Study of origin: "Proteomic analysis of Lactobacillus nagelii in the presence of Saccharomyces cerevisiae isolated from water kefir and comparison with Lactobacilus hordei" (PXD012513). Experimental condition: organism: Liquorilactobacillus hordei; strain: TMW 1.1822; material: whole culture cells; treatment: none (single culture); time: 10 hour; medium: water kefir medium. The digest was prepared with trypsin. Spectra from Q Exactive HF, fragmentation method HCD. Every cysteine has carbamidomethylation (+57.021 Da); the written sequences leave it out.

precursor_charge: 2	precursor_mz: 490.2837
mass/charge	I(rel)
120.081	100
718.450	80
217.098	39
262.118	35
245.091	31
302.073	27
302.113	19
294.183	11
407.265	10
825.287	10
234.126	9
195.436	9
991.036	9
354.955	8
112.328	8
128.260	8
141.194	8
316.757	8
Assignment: FNPLTLFK (confidence 0.90)
Chemical formula: C49H74N10O11; Precursor mass error: -1.0 ppm; Matched intensity: 64%; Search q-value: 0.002; Source protein: DUF4828 domain-containing protein (BSQ49_02170, A0A3Q8CJQ6); Residues: 17-24; Measured neutral mass: 978.553 Da
Peak annotations: 294.183: y2 | 407.265: y3 | 718.450: y6 | 262.118: b2 | 245.091: b2-NH3 | 234.126: a2 | 120.081: F immonium